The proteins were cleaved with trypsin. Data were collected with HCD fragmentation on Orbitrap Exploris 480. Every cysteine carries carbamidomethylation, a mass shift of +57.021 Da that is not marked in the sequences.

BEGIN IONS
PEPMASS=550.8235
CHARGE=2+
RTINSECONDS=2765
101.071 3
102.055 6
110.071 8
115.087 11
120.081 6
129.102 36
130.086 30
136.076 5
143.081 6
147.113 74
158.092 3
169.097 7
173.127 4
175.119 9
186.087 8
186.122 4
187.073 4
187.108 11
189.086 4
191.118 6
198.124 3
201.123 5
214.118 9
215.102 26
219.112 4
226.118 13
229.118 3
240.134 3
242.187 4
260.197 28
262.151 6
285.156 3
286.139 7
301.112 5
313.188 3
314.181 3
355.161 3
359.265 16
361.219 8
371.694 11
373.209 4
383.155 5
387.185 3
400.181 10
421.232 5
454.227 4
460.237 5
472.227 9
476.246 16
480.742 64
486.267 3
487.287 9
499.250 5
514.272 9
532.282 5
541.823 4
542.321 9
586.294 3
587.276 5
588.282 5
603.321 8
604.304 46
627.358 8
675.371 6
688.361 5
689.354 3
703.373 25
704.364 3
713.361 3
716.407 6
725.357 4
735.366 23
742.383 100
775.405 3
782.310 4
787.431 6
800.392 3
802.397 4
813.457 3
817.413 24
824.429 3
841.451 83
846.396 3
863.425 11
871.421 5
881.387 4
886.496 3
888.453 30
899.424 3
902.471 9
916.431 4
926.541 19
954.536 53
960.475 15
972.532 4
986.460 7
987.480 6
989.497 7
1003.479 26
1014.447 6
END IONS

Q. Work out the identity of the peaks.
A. 101.071 = Imm-Q | 129.102 = y1-H2O | 130.086 = y1-NH3 | 147.113 = y1 | 242.187 = y2-H2O | 260.197 = y2 | 313.188 = internal-QAL | 314.181 = b6^2+ | 359.265 = y3 | 371.694 = b7^2+ | 421.232 = b8^2+ | 514.272 = b5 | 541.823 = prec-H2O^2+ | 627.358 = b6 | 725.357 = b7-NH3 | 742.383 = b7 | 813.457 = a8 | 824.429 = b8-NH3 | 841.451 = b8 | 926.541 = a9 | 954.536 = b9

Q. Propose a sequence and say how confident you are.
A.
1. RTGQALDVIK (99%)
Further peaks fit a co-eluting peptide: VDANVQDVSR (2+), giving 175.119 = y1 | 215.102 = b2 | 262.151 = y2 | 286.139 = b3 | 361.219 = y3 | 400.181 = b4 | 476.246 = y4 | 499.250 = b5 | 604.304 = y5 | 703.373 = y6 | 817.413 = y7 | 888.453 = y8 | 1003.479 = y9